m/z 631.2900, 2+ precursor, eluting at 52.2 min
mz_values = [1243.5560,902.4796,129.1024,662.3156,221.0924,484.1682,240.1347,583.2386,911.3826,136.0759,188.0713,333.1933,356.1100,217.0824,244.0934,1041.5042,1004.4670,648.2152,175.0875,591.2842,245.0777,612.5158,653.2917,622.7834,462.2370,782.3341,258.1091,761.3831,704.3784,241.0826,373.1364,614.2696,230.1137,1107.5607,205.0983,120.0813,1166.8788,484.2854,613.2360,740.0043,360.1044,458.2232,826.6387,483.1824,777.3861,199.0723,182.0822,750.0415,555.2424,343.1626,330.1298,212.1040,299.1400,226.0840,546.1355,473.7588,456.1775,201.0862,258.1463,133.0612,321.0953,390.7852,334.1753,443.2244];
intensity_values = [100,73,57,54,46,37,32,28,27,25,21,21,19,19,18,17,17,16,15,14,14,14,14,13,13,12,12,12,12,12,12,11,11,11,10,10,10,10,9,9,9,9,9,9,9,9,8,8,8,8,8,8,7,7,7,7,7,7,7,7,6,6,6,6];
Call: QEDQVAEEKW - firm
Modifications: none
Formula: C54H80N14O21
Explained intensity: 35%
Protein's organism: Homo sapiens
Precursor neutral mass: 1260.565 Da
Order not fixed by the main ion series: Q1-E2
Peak annotations:
* 205.0983 = y1
* 230.1137 = a2
* 241.0826 = b2-NH3
* 258.1091 = b2
* 330.1298 = internal AEE
* 333.1933 = y2
* 343.1626 = internal DQV
* 356.1100 = b3-NH3
* 373.1364 = b3
* 458.2232 = internal AEEK
* 462.2370 = y3
* 483.1824 = b4-H2O
* 484.1682 = b4-NH3
* 583.2386 = b5-NH3
* 591.2842 = y4
* 622.7834 = precursor-NH3++
* 653.2917 = b6-H2O
* 662.3156 = y5
* 761.3831 = y6
* 782.3341 = b7-H2O
* 911.3826 = b8-H2O
* 1004.4670 = y8

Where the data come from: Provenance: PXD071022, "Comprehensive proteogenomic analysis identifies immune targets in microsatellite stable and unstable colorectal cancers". This sample is of Homo sapiens origin. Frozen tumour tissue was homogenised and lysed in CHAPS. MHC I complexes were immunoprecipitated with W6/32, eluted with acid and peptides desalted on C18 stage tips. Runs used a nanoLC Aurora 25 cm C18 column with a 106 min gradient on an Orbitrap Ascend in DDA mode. Digestion: none; peptides measured without protease treatment. Spectrometer: Orbitrap Ascend.